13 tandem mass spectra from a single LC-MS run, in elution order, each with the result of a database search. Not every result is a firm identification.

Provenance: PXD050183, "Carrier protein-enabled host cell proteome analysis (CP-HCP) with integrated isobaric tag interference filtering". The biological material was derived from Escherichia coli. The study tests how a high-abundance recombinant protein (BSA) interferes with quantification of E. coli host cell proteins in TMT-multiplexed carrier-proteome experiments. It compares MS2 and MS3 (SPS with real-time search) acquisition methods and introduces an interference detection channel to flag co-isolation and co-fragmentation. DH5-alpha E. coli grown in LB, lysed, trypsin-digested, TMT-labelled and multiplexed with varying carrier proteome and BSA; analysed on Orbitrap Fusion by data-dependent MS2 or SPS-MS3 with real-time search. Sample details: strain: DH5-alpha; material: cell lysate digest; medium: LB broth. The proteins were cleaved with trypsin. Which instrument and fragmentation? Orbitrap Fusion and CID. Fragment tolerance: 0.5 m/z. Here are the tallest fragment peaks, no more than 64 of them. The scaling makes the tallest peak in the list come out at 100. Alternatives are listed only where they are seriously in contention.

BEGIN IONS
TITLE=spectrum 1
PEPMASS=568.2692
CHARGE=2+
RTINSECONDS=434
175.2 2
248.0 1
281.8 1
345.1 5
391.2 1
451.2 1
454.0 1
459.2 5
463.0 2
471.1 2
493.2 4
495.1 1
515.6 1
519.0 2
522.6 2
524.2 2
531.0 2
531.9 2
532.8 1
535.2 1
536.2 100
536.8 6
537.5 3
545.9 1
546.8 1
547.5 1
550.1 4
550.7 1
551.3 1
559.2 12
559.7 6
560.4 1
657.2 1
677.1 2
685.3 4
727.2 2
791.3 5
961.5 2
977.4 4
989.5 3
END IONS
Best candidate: [TMT6plex]-DNPEM[Oxidation]ER (tentative)
Observed mass: 1134.524 Da
Peaks accounted for: y1+ 175.2 | y3+ 451.2 | y6+ 791.3 | b1+ 345.1 | b2+ 459.2 | b4+ 685.3 | b6+ 961.5 | precursor-H2O++ 559.2

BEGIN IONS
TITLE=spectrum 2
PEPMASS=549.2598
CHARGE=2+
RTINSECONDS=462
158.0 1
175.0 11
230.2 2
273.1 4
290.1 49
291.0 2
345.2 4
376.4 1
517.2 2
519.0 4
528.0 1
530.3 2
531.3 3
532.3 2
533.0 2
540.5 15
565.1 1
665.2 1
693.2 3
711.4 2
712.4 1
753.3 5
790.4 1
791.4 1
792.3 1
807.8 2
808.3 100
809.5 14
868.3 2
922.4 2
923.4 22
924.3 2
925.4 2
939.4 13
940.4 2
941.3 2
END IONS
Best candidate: [TMT6plex]-DANYDDR (fairly confident)
Molecular formula: C42[13C]4H69N12[15N]O18
Bond coverage: 5 of 6
Protein match: L-arabinose isomerase (araA, P58538)
Observed mass: 1096.505 Da
Order not fixed by the main ion series: A2-N3
Peaks accounted for: y1+ 175.0 | y2+ 290.1 | y6+ 753.3 | b1+ 345.2 | b3+ 530.3 | b4+ 693.2 | b5+ 808.3 | b6+ 923.4 | y2-NH3+ 273.1 | precursor-H2O++ 540.5 | b6+ M+1 924.3

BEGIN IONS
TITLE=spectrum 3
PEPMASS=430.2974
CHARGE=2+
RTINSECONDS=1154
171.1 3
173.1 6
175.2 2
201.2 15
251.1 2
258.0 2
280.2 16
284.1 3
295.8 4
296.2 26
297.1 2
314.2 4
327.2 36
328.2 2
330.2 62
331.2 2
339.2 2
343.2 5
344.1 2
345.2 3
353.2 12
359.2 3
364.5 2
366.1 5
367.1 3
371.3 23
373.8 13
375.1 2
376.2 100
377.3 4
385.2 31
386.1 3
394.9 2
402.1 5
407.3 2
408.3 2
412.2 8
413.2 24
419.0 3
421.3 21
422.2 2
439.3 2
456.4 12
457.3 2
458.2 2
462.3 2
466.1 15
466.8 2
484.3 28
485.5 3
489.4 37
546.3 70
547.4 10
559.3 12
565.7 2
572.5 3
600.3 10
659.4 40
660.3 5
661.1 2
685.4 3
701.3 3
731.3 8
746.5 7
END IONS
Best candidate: unknown
Observed mass: 858.580 Da

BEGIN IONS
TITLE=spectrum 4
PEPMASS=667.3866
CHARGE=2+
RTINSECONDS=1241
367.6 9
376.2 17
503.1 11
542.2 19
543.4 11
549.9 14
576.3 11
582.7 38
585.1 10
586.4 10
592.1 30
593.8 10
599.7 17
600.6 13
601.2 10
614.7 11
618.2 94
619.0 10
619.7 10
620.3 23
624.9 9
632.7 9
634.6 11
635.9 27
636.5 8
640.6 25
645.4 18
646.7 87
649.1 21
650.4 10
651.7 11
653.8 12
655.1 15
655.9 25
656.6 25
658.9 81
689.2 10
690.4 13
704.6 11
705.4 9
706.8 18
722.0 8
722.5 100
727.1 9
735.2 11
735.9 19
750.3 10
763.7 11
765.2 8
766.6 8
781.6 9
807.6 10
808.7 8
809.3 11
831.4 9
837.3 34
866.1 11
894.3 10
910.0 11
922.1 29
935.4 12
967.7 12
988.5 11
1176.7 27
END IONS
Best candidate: unidentified
Observed mass: 1332.759 Da

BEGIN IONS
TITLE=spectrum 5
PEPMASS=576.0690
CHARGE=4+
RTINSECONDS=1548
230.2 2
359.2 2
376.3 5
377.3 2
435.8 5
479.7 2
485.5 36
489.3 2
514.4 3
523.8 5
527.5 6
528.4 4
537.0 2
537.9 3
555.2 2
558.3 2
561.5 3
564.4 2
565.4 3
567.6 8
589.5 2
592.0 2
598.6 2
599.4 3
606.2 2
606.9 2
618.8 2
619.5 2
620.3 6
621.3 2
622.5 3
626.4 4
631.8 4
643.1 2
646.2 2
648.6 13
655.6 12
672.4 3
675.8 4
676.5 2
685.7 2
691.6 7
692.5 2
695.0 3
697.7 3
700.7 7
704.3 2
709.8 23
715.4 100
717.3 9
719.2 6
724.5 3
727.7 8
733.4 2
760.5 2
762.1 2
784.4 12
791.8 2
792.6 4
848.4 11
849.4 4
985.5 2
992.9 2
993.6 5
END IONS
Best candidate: no peptide assigned
Observed mass: 2300.247 Da

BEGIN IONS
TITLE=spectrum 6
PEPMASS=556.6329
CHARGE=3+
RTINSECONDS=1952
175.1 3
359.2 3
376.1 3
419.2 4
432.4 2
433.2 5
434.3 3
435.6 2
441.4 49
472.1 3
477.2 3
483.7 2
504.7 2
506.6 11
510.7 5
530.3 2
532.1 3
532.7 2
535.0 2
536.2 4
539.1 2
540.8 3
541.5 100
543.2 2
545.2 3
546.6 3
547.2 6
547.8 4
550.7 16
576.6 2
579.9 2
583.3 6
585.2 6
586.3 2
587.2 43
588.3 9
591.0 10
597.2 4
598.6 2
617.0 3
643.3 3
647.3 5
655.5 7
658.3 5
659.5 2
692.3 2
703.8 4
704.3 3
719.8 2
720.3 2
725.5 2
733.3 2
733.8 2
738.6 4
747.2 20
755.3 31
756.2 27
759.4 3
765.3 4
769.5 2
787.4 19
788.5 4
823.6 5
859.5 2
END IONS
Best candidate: none found
Observed mass: 1666.877 Da

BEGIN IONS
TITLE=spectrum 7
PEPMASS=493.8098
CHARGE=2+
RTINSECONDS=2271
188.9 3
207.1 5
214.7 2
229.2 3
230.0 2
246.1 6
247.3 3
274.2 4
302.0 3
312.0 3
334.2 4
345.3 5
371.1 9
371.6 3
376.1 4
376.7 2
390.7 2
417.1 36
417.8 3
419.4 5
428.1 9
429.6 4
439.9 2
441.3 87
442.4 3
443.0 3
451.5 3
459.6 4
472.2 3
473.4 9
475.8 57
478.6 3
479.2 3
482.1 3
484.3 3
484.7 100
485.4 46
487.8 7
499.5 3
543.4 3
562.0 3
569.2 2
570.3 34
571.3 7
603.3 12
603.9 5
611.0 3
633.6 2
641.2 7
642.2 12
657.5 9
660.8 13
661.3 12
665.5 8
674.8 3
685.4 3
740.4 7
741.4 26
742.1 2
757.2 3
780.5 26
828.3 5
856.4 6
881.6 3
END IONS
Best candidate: unassigned
Observed mass: 985.605 Da

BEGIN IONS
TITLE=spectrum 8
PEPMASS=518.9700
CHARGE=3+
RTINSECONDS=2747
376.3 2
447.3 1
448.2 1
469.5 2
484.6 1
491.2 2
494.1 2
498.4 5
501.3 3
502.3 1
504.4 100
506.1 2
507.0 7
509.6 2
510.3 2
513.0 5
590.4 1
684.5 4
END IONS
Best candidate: unknown
Observed mass: 1553.888 Da

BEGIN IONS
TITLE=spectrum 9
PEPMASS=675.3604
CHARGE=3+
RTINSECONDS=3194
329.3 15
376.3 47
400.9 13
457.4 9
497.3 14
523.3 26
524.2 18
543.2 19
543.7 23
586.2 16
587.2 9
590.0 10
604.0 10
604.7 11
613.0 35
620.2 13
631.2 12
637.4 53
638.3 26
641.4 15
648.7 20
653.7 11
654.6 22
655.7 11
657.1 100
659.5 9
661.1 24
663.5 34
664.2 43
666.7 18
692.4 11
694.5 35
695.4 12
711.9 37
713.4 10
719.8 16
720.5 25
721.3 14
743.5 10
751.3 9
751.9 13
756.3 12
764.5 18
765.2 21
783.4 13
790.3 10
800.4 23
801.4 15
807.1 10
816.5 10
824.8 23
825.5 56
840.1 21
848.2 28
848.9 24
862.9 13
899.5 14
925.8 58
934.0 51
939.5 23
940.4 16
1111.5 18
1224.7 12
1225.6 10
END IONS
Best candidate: [TMT6plex]-DALQPADFYHNFK[TMT6plex] (tentative); or [TMT6plex]-DALQPADFHYNFK[TMT6plex] (doubtful)
Observed mass: 2023.059 Da
Peaks accounted for (best match): y1+ 376.3 | y2+ 523.3 | y3+ 637.4 | b10++ 694.5 | b11++ 751.3 | y3+ M+1 638.3

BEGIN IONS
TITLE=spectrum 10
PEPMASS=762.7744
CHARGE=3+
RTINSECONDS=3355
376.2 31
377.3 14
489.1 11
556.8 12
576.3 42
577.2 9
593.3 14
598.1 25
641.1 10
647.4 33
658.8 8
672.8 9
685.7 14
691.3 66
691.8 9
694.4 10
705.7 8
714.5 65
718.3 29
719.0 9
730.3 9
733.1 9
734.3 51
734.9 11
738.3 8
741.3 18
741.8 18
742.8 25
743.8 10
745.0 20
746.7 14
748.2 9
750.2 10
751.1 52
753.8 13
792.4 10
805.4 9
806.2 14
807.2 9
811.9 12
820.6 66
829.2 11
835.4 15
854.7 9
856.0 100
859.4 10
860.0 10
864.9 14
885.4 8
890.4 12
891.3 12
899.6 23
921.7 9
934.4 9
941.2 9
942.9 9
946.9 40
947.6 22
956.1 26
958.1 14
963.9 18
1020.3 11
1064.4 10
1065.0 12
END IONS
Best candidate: [TMT6plex]-GHAAQLSQYNQVLASLK[TMT6plex] (fairly confident)
Molecular formula: C96[13C]8H170N26[15N]2O29
Bond coverage: 7 of 16
Protein match: Chromosome partition protein MukB (mukB, Q8XDG0)
Observed mass: 2285.301 Da
Order not fixed by the main ion series: G1-Q5, L6-Y9, N10-Q11, V12-L13
Peaks accounted for: y1+ 376.2 | y3+ 576.3 | y4+ 647.4 | y6+ 859.4 | b5+ 694.4 | b9++ 593.3 | b11++ 714.5 | b13++ 820.6 | b14++ 856.0 | b15++ 899.6 | b16++ 956.1 | b16-H2O++ 946.9 | y3+ M+1 577.2

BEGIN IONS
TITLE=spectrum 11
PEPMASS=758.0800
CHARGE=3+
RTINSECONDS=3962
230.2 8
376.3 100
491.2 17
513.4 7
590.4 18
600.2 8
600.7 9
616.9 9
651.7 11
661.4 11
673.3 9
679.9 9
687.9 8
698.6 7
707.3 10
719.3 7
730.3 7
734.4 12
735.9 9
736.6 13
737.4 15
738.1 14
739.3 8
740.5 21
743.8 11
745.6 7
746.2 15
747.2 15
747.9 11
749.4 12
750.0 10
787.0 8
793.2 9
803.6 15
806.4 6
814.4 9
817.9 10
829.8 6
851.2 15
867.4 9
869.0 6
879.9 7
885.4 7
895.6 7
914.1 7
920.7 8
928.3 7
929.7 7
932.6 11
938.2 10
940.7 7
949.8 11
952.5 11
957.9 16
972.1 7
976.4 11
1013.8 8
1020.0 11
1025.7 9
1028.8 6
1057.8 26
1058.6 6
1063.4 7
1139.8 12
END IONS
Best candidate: not identified
Observed mass: 2271.218 Da

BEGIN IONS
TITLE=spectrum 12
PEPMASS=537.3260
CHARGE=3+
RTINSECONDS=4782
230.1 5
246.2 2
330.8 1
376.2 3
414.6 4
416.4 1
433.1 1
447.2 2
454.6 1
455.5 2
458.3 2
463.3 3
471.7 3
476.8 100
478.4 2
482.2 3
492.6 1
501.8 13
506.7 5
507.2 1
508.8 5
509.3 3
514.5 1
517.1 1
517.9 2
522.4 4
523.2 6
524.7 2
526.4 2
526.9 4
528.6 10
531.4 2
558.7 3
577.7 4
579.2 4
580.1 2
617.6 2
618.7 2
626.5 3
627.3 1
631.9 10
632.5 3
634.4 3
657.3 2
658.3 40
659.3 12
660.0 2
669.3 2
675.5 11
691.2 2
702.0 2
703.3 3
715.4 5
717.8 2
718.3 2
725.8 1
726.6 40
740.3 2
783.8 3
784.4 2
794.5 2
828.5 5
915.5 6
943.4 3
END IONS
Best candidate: none found
Observed mass: 1608.956 Da

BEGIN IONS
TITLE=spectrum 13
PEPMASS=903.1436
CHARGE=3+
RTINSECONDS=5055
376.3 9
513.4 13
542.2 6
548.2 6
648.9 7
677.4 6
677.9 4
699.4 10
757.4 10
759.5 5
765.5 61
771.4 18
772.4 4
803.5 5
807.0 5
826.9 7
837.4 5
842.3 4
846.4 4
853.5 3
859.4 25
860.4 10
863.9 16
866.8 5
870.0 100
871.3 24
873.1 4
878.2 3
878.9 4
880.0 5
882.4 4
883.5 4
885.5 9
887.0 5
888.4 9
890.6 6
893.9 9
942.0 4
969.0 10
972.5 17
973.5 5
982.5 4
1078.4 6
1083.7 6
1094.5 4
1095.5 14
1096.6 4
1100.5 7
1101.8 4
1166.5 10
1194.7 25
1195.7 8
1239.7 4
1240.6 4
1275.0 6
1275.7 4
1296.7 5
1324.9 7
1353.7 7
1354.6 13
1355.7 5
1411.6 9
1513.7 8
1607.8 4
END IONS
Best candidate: no reliable match
Observed mass: 2706.409 Da